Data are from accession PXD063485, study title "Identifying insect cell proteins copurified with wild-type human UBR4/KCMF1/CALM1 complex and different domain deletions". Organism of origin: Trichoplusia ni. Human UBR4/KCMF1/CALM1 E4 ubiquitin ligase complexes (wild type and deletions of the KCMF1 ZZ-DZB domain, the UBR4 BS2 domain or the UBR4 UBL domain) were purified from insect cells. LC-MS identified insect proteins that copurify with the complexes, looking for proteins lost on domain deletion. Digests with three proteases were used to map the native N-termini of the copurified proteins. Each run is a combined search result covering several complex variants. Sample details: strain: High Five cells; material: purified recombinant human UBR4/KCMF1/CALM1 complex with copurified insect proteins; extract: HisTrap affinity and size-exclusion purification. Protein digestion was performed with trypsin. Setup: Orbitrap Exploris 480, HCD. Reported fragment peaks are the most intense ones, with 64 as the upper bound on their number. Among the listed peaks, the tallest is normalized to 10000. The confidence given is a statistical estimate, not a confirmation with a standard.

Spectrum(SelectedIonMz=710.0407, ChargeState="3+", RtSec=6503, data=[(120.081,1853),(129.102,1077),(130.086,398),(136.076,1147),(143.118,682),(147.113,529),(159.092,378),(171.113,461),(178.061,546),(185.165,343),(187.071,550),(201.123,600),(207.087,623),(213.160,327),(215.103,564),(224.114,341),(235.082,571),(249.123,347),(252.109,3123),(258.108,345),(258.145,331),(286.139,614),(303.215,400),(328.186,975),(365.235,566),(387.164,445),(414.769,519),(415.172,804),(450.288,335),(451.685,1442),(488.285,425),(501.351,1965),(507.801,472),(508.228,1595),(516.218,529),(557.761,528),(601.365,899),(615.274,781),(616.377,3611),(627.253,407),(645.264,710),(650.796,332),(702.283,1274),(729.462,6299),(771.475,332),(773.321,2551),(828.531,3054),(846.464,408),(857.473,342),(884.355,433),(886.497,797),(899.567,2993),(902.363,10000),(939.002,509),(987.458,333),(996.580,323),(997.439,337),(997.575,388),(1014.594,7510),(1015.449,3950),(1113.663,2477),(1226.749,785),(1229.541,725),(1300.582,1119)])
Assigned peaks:
147.113: y(1)
303.215: y(2)
501.351: y(4)
616.377: y(5)
729.462: y(6)
365.235: y(6)^2+
828.531: y(7)
414.769: y(7)^2+
899.567: y(8)
450.288: y(8)^2+
1014.594: y(9)
507.801: y(9)^2+
1113.663: y(10)
1226.749: y(11)
857.473: y(16)^2+
939.002: y(17)^2+
252.109: b(2)
415.172: b(3)
516.218: b(4)
645.264: b(5)
702.283: b(6)
773.321: b(7)
387.164: b(7)^2+
902.363: b(8)
451.685: b(8)^2+
1015.449: b(9)
508.228: b(9)^2+
557.761: b(10)^2+
1229.541: b(11)
615.274: b(11)^2+
1300.582: b(12)
650.796: b(12)^2+
129.102: y(1)-H2O
130.086: y(1)-NH3
996.580: y(9)-H2O
997.575: y(9)-NH3
627.253: b(5)-H2O
884.355: b(8)-H2O
997.439: b(9)-H2O
224.114: a(2)
987.458: a(9)
143.118: int. AV-CO
171.113: int. AV
185.165: int. LV-CO
187.071: int. EG
213.160: int. LV
215.103: int. VD
258.108: int. EGA
286.139: int. VDA
328.186: int. LVD
136.076: imm(Y)
Best hit: [Carbamidomethyl]-GHYTEGAELVDAVLDVVRK (40%); alternatively GH[Carbamidomethyl]YTEGAELVDAVLDVVRK (30%)